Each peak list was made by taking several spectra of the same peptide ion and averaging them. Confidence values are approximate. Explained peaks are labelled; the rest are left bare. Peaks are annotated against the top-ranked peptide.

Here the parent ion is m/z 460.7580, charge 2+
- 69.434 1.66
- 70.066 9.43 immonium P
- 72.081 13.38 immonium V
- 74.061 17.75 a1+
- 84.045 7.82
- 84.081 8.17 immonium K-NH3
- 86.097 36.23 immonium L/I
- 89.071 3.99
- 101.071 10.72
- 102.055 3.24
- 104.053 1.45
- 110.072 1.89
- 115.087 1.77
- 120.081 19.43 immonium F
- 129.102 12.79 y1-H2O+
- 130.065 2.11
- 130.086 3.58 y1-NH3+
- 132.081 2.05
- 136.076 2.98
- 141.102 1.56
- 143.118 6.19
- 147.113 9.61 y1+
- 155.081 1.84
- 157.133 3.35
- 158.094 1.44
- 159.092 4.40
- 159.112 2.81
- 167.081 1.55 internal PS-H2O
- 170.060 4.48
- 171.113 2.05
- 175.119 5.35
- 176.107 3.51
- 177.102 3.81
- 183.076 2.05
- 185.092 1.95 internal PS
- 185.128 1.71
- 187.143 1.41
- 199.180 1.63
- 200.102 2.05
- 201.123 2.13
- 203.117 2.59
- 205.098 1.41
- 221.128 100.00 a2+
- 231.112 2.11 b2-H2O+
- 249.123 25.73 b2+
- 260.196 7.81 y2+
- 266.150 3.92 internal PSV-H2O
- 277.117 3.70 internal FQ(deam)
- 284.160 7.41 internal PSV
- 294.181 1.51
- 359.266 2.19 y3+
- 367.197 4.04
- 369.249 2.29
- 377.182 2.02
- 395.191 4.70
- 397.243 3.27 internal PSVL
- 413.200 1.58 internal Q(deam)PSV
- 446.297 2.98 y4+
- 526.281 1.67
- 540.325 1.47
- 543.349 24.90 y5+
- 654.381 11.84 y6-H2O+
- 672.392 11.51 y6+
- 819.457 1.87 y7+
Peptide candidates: {"TFQ(deam)PSVLK": "99%"}
PTMs: deamidation on Q3
Chemical formula: C43H69N9O13
Matched intensity: 75%
Backbone bonds with an ion: 7 of 7
Source protein: Large ribosomal subunit protein bL34 (rpmH, P0A7P5)

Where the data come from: Organism(s): Escherichia coli. Fragmentation mode: HCD.